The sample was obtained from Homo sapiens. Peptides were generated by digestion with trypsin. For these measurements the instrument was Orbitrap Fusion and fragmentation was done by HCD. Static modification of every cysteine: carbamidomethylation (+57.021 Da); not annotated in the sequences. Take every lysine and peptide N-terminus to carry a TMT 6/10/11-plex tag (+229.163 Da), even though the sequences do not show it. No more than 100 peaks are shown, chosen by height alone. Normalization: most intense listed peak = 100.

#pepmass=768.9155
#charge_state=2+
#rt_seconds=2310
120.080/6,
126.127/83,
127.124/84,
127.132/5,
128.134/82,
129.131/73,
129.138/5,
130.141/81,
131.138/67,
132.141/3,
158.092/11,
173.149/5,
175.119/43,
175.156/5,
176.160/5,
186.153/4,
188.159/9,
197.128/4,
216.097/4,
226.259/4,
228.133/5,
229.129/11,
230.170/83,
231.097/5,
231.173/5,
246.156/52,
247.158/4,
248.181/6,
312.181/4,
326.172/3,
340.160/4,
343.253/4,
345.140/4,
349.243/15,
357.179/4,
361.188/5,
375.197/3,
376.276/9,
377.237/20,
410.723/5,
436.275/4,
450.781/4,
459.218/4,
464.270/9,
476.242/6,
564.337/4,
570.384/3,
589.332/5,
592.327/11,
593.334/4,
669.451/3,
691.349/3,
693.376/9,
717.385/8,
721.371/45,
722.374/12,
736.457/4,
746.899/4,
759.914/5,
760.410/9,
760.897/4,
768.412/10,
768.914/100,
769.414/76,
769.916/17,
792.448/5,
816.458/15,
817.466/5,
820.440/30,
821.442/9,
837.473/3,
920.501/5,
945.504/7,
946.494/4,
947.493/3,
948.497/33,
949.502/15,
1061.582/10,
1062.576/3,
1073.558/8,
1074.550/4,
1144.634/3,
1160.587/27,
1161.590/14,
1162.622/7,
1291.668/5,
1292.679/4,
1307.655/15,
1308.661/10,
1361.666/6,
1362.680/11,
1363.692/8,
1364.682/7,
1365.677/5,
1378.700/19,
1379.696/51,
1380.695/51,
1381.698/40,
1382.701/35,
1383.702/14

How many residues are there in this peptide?
It contains 11 residues.

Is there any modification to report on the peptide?
Nope.

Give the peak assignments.
y1: 175.12
y2: 246.16
y3: 375.20
y4: 476.24
y5: 589.33
y6: 717.39
y7: 816.46
y8: 945.50
y9: 1073.56
y10: 1160.59
b1: 377.24
b2: 464.27
b3: 592.33
b4: 721.37
b5: 820.44
b6: 948.50
b7: 1061.58
b8: 1162.62
b9: 1291.67
y1-NH3: 158.09
y2-NH3: 229.13
y4-NH3: 459.22
a1: 349.24
a2: 436.28
a3: 564.34
a4: 693.38
a5: 792.45
a6: 920.50
p-H2O++: 759.91
p++: 768.91
SQ internal: 216.10
VQ internal: 228.13
TE internal: 231.10
SQE internal: 345.14
QEV internal: 357.18
imm. F: 120.08
tag ion: 230.17
reporter: 126.13
reporter: 127.12
reporter: 127.13
reporter: 128.13
reporter: 129.13
reporter: 129.14
reporter: 130.14
reporter: 131.14
reporter iso1: 132.14
tag ion iso1: 231.17
y2 iso1: 247.16
b3 iso1: 593.33
b4 iso1: 722.37
p++ iso1: 769.41
p++ iso2: 769.92
y7 iso1: 817.47
b5 iso1: 821.44
b6 iso1: 949.50
b7 iso1: 1062.58
y10 iso1: 1161.59
b9 iso1: 1292.68

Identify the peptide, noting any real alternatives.
FSQEVQITEAR, 0.99

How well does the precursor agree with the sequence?
From the calculated m/z, 768.9146, an error of +1.2 ppm follows.

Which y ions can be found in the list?
y1, y2, y3, y4, y5, y6, y7, y8, y9 and y10.